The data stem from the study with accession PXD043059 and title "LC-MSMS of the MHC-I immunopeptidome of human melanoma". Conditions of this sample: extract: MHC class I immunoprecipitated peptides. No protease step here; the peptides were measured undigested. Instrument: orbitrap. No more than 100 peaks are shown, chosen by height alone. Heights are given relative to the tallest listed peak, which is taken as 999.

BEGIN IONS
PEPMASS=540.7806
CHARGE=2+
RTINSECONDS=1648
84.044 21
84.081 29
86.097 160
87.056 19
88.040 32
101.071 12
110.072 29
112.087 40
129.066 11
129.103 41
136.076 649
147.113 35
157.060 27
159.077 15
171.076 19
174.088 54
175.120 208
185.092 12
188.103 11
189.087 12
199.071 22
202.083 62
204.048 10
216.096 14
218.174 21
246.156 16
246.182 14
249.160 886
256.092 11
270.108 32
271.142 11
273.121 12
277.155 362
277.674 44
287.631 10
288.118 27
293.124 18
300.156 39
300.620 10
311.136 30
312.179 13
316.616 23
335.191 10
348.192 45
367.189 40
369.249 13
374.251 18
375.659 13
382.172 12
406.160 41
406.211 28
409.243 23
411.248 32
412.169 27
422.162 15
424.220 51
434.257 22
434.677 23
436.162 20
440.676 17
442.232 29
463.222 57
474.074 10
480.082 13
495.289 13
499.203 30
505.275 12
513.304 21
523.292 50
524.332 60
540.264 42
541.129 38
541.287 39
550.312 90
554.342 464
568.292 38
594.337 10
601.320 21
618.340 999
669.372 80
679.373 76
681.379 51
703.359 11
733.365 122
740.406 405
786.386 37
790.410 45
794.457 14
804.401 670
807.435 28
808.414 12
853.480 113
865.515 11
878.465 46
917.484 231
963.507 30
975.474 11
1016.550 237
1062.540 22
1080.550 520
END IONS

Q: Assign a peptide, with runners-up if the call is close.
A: YLADPM(+15.99)KAR, probability 0.99

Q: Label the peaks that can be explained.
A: 618.340 = y5, 249.160 = a2, 804.401 = y7, 136.076 = immonium Y, 1080.550 = parent, 554.342 = y5-CH4SO, 740.406 = y7-CH4SO, 277.155 = b2, 917.484 = y8, 175.120 = y1, 86.097 = immonium L/I, 733.365 = y6, 669.372 = y6-CH4SO, 463.222 = b4, 348.192 = b3, 367.189 = y6^2, 112.087 = immonium R-NH3, 300.156 = internal LAD, 786.386 = y7-H2O, 88.040 = immonium D, 84.081 = immonium K-NH3, 601.320 = y5-NH3, 374.251 = y3, 246.156 = y2, 335.191 = y6-CH4SO^2

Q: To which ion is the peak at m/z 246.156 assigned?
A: That peak, m/z 246.156, is y2: the last 2 residues (AR), charge 1+.

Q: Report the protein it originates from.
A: Signal recognition particle 9 kDa protein (SRP9, P49458), residues 18 to 26.

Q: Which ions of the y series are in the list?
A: y1, y2, y3, y5, y6, y7 and y8.

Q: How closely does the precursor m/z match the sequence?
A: The computed m/z is 540.7790; the error is therefore +3.0 ppm.